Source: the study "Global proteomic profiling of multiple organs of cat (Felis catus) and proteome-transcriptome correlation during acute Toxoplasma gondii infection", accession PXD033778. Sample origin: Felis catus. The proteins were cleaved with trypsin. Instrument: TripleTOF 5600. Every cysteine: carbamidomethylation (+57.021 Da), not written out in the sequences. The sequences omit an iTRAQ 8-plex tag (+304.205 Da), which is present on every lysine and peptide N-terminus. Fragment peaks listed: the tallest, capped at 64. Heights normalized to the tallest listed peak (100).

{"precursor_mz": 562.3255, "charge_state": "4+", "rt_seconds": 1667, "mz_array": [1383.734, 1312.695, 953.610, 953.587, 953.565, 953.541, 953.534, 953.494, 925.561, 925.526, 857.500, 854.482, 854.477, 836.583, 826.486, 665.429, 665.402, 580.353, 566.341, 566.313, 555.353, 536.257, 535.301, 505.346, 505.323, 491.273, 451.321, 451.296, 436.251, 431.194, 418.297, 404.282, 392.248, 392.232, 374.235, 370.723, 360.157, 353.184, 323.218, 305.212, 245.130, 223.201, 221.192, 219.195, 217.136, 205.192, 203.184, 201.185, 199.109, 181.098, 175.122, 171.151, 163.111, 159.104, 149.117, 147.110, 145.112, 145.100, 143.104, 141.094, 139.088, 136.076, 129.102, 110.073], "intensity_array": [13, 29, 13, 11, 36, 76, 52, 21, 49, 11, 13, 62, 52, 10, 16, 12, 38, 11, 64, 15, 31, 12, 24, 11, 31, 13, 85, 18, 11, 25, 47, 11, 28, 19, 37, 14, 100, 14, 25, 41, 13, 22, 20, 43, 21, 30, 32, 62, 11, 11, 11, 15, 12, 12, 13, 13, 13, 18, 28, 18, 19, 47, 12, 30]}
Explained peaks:
y(1) +K 451.321
y(2) +D 566.341
y(3) +V 665.402
b(1) +I 418.297
b(2) +H 555.353
b(4)^2+ +GQ 370.723
b(5) +N 854.477
b(6) +V 953.541
b(9) +PFD 1312.695
b(10) +A 1383.734
y(4)-NH3^2+ 374.235
a(5) 826.486
int PFD 360.157
int PFDA 431.194
H immonium 110.073
tag ion 305.212
Top candidate: IHGQNVPFDAVVVDK
Conf.: 99%
Formula: C88[13C]14H164N26[15N]2O28; Theoretical neutral mass: 2245.2680 Da; Mass error: +2.2 ppm; Intensity explained: 40%; Cleavages seen: 10 of 14; Order not fixed by the main ion series: G3-Q4, P7-D9